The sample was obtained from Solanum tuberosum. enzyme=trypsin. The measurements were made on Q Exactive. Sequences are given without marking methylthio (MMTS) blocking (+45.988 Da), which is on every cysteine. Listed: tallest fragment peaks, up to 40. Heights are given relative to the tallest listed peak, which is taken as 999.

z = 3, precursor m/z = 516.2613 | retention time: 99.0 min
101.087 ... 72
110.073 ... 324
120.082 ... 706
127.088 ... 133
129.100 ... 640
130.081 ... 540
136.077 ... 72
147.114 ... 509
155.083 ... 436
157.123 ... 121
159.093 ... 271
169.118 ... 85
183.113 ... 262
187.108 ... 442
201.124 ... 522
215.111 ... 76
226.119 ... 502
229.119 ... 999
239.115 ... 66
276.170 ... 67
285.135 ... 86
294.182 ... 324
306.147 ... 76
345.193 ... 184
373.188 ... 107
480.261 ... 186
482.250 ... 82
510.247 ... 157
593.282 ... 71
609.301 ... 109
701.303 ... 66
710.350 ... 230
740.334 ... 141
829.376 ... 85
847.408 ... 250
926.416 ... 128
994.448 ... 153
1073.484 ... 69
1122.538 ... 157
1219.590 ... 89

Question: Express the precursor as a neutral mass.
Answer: With 1.00728 as the proton mass, (m/z − 1.00728) × 3 = 1545.762 Da.

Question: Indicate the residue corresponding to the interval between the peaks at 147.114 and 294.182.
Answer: Between the peaks lies a gap of 147.068, matching phenylalanine (F), for which the residue mass is 147.068.

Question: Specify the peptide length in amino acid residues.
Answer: 13 residues.

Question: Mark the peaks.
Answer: 147.114 y1 +K, 294.182 y2 +F, 480.261 y3 +W, 609.301 y4 +E, 710.350 y5 +T, 847.408 y6 +H, 1122.538 y9 +GAF, 1219.590 y10 +P, 229.119 b2 +ID, 276.170 y2-H2O, 201.124 a2, 127.088 internal PG-CO, 155.083 internal PG, 226.119 internal PGA, 239.115 internal HT, 285.135 internal FH, 373.188 internal PGAF, 510.247 internal PGAFH, 110.073 imm H, 120.082 imm F, 159.093 imm W

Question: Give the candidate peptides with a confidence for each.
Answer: IDVPGAFHTEWFK (99%)